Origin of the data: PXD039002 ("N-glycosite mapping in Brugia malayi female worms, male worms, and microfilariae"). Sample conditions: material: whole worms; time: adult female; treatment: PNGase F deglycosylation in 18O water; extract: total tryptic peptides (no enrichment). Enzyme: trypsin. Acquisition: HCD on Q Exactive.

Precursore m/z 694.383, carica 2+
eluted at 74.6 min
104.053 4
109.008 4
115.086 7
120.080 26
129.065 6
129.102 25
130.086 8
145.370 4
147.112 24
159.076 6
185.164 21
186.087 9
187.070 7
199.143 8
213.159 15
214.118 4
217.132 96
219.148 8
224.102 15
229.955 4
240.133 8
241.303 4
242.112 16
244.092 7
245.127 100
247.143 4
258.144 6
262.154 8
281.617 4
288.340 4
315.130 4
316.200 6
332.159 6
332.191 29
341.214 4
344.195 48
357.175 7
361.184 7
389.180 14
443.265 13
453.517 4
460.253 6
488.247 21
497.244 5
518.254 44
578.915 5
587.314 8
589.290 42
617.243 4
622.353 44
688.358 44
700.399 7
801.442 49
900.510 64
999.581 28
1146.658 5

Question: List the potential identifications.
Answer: GSPFVVIVAGEGQK
Probability correct: 99%

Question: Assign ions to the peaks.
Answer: 147.11 (y(1)+), 332.19 (y(3)+), 518.25 (y(5)+), 589.29 (y(6)+), 688.36 (y(7)+), 801.44 (y(8)+), 900.51 (y(9)+), 999.58 (y(10)+), 622.35 (y(12)++), 242.11 (b(3)+), 389.18 (b(4)+), 488.25 (b(5)+), 587.31 (b(6)+), 700.40 (b(7)+), 129.10 (y(1)-H2O+), 130.09 (y(1)-NH3+), 258.14 (y(2)-NH3+), 224.10 (b(3)-H2O+), 214.12 (a(3)+), 361.18 (a(4)+), 460.25 (a(5)+), 129.07 (int. AG), 159.08 (int. GE-CO), 185.16 (int. VI-CO), 186.09 (int. GQ), 187.07 (int. GE), 199.14 (int. VV), 213.16 (int. VI), 217.13 (int. PF-CO), 219.15 (int. FV-CO), 244.09 (int. GEG), 245.13 (int. PF), 247.14 (int. FV), 315.13 (int. EGQ), 332.16 (int. SPF), 341.21 (int. IVAG), 344.20 (int. PFV), 357.18 (int. VAGE), 443.27 (int. PFVV), 120.08 (imm F)